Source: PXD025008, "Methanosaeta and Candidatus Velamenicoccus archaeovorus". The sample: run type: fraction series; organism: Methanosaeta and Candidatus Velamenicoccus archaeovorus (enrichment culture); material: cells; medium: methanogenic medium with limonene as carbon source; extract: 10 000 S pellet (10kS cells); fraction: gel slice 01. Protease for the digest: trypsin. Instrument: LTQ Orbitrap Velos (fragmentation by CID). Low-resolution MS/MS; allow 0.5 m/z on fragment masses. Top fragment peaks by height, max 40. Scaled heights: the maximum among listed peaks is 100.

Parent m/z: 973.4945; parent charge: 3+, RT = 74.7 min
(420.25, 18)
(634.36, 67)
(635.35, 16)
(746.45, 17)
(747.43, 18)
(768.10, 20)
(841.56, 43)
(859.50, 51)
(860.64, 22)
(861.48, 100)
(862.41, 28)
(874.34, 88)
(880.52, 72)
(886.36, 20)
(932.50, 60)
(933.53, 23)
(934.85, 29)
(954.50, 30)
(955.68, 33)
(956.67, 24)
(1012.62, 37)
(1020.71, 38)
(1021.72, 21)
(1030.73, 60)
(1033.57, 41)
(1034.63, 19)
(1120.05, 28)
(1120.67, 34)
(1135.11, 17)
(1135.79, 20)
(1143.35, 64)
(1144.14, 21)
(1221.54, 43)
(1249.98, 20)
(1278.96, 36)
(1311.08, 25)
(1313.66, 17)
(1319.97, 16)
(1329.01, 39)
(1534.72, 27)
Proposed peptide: VYPATLTILYNDVAYTSTANIDVGSEK
Reliability: 99%
Modifications: none; Elemental formula: C131H204N30O45; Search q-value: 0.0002; Order not fixed by the main ion series: V1-Y2, P3-T7, L9-Y10, N11-A14, D22-V23, S25-K27
Annotated peaks:
m/z 420.25: y4
m/z 634.36: y6
m/z 635.35: y6 isotope
m/z 746.45: b7
m/z 747.43: y7
m/z 768.10: b14++
m/z 859.50: b8
m/z 860.64: b8 isotope
m/z 861.48: y8
m/z 862.41: y8 isotope
m/z 932.50: y9
m/z 933.53: y9 isotope
m/z 1020.71: b19-H2O++
m/z 1030.73: y19++
m/z 1033.57: y10
m/z 1034.63: y10 isotope
m/z 1120.67: y11
m/z 1135.79: b10
m/z 1143.35: b21++
m/z 1221.54: y12
m/z 1249.98: b23++
m/z 1278.96: b24++
m/z 1329.01: y25++
m/z 1534.72: b14